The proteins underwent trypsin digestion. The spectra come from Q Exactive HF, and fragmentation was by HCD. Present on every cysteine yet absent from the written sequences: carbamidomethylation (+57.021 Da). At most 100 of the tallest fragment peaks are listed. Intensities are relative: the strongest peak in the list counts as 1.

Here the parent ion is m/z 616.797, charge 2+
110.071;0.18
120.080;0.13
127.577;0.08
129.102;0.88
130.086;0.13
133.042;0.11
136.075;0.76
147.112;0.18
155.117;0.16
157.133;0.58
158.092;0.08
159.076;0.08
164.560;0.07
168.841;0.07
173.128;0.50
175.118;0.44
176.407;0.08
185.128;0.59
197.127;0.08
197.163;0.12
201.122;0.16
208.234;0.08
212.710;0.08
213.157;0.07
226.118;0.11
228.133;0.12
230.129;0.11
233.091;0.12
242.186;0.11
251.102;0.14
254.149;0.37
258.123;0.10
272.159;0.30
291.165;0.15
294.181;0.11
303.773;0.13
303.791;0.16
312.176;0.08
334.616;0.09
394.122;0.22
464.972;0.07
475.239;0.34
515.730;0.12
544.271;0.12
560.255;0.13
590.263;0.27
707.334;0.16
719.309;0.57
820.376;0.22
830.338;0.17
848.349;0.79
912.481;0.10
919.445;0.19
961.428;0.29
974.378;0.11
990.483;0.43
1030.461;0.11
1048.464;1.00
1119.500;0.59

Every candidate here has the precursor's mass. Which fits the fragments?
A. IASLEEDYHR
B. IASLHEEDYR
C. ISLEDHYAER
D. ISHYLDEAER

A
Per candidate, the matched b and y ions number 12 for A, 8 for B, 4 for C and 4 for D.

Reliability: very strong, 99%
Assigned peaks: 110.071: immonium H | 136.075: immonium Y | 157.133: a2 | 158.092: y1-NH3 | 159.076: int(AS) | 173.128: int(SL-CO) | 175.118: y1 | 185.128: b2 | 201.122: int(SL) | 254.149: b3-H2O | 272.159: b3 | 312.176: y2 | 475.239: y3 | 515.730: y8-H2O++ | 560.255: y9++ | 590.263: y4 | 719.309: y5 | 830.338: y6-H2O | 848.349: y6 | 961.428: y7 | 1030.461: y8-H2O | 1048.464: y8 | 1119.500: y9